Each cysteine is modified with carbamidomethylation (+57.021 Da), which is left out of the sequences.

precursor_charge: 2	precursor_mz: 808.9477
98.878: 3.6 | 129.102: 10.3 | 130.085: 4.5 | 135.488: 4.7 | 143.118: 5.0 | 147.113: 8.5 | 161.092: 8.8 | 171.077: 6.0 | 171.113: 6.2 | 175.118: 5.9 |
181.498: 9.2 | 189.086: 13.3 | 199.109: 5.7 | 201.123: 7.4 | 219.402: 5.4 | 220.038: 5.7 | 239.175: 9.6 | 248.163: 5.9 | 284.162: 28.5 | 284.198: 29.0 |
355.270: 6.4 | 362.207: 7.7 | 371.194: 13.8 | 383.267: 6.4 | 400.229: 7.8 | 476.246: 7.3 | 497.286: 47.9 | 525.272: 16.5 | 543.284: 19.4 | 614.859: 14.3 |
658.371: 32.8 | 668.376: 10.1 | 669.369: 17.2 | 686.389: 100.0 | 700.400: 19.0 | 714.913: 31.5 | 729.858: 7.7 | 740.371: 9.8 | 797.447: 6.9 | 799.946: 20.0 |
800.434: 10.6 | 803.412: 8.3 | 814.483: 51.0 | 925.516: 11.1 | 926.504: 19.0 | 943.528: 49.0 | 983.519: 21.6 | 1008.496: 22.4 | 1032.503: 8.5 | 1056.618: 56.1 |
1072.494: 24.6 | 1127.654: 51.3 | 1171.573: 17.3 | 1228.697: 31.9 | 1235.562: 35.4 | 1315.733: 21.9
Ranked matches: {"TSLSTALEKPLNNTK": 0.99}
Modified residues: none | Monoisotopic mass: 1615.8781 Da | Intensity explained: 67% | Source protein: DUF1995 domain-containing protein (KIW84_057013, A0A9D4X4Q5) | Protein's organism: Pisum sativum | Observed mass: 1615.881 Da | Residues the ladder does not order: T1-S2, P10-L11
Marked peaks:
129.102	y1-H2O
130.085	y1-NH3
147.113	y1
161.092	a2
171.077	b2-H2O
189.086	b2
201.123	internal SL
248.163	y2
284.162	b3-H2O
362.207	y3
371.194	b4-H2O
476.246	y4
543.284	b6-H2O
614.859	y11++
658.371	y12++
668.376	y6-H2O
669.369	y6-NH3
686.389	y6
714.913	y13++
797.447	y7-NH3
799.946	precursor-H2O++
800.434	precursor-NH3++
803.412	b8
814.483	y7
925.516	y8-H2O
926.504	y8-NH3
943.528	y8
1056.618	y9
1127.654	y10
1228.697	y11
1315.733	y12

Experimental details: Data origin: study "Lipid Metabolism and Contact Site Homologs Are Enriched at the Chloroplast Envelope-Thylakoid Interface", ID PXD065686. Sampled organism(s): Lathyrus oleraceus. Conditions of this sample: material: chloroplast membrane fraction; extract: sucrose gradient membrane fraction, in-gel tryptic digest. The peptides come from proteins digested with trypsin. MS/MS acquired on Orbitrap Eclipse.